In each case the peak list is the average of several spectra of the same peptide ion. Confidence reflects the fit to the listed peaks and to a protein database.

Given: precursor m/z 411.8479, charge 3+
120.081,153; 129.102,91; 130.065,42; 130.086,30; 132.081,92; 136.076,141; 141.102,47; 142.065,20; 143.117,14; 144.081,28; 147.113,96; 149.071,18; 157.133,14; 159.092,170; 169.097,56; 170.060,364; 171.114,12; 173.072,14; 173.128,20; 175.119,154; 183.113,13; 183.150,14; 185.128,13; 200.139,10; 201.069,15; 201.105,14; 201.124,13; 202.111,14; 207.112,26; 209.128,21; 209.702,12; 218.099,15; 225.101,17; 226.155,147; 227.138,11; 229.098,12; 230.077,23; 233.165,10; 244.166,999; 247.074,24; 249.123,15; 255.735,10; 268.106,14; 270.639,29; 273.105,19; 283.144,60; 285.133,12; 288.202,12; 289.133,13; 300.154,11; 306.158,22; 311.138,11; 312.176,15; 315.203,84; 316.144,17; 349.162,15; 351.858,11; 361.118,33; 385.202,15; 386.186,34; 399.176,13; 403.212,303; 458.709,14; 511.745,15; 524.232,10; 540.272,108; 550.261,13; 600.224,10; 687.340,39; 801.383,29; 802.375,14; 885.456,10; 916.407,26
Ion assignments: 120.08 -> imm(F), 159.09 -> imm(W), 175.12 -> y1, 202.11 -> y3²⁺, 270.64 -> y4²⁺, 289.13 -> y2-NH3, 306.16 -> y2, 361.12 -> MDN internal, 385.20 -> y3-H2O, 386.19 -> y3-NH3, 399.18 -> NFH internal, 403.21 -> y3, 458.71 -> y7²⁺, 524.23 -> y8²⁺, 540.27 -> y4, 687.34 -> y5, 801.38 -> y6, 802.38 -> y6 M+1, 916.41 -> y7
Sequence: WMDNFHPMR 0.99
PTMs: none
Theoretical neutral mass: 1232.5219 Da
Backbone bonds with an ion: 8 of 8
From protein: Ribosomal protein L11 methyltransferase (prmA, P0A8T1)
Protein positions: 99-107
Organism: Escherichia coli
Order not shown by the fragments: none

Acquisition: The sample derives from Escherichia coli. Tandem mass spectra were obtained by HCD.